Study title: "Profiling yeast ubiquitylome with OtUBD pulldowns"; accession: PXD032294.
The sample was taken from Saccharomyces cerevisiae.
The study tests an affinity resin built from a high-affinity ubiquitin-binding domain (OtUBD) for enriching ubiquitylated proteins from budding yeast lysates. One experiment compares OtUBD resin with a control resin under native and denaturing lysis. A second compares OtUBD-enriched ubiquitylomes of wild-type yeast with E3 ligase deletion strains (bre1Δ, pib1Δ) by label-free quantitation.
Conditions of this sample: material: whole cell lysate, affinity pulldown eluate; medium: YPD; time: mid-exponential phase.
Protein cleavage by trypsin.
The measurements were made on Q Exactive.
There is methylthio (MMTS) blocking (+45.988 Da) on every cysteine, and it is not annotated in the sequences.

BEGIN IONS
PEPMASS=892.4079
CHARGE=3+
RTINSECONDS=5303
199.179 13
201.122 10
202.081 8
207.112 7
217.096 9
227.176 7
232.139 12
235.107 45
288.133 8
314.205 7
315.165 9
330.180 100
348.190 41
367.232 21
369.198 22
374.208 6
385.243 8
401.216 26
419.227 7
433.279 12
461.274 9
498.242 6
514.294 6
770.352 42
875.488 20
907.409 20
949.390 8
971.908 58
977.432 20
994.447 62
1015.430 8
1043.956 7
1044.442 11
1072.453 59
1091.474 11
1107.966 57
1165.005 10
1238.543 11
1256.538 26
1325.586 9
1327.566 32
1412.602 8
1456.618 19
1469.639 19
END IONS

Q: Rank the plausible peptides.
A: FSIIAGGSPSSSQEAFDSHGNTEHGR 0.99

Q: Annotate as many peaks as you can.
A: 199.179 = II-CO internal | 201.122 = SI internal | 202.081 = GGS internal | 207.112 = a2+ | 217.096 = b2-H2O+ | 227.176 = II internal | 232.139 = y2+ | 235.107 = b2+ | 314.205 = SII internal | 330.180 = b3-H2O+ | 348.190 = b3+ | 369.198 = y3+ | 385.243 = SIIA internal | 433.279 = a4+ | 461.274 = b4+ | 498.242 = y4+ | 770.352 = y7+ | 907.409 = y8+ | 971.908 = y18++ | 994.447 = y9+ | 1015.430 = y19++ | 1072.453 = y21++ | 1107.966 = y22++ | 1256.538 = y11+ | 1327.566 = y12+ | 1456.618 = y13+

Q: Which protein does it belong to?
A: Vacuolar zinc transporter ZRC1 (ZRC1, P20107), residues 386 to 411.